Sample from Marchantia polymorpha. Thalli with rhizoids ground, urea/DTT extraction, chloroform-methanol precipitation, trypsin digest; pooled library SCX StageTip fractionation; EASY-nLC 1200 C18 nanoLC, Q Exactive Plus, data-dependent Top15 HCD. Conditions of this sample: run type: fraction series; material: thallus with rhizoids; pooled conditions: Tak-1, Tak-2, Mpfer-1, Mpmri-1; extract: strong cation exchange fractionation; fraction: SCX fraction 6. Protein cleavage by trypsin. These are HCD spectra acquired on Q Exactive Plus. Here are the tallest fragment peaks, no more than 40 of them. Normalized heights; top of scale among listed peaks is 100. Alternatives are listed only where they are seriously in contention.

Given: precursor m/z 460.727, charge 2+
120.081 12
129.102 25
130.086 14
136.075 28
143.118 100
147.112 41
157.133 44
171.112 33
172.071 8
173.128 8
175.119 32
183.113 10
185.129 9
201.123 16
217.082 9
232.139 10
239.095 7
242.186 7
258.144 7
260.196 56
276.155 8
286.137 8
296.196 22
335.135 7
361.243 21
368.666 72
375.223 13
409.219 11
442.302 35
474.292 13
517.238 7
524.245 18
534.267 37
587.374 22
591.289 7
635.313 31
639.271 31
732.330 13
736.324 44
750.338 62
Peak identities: {"175.119": "y(1)", "534.267": "y(4)", "635.313": "y(5)", "750.338": "y(6)", "171.112": "b(2)", "286.137": "b(3)", "517.238": "y(4)-17", "732.330": "y(6)-18", "143.118": "a(2)", "258.144": "a(3)", "120.081": "immonium F"}
Interpretation: AVDTPFDR
Estimated confidence: probable
Modifications: none; Intensity explained: 36%; Protein's organism: Marchantia polymorpha; Neutral mass: 919.439 Da; Residues whose order the peaks leave open: A1-V2, P5-D7
Apparently also in the isolation window: NGYLVVEK/2 at m/z 461.26, with y(1) 147.112, b(2) 172.071, y(2) 276.155, b(3) 335.135, y(3) 375.223, y(4) 474.292, y(5) 587.374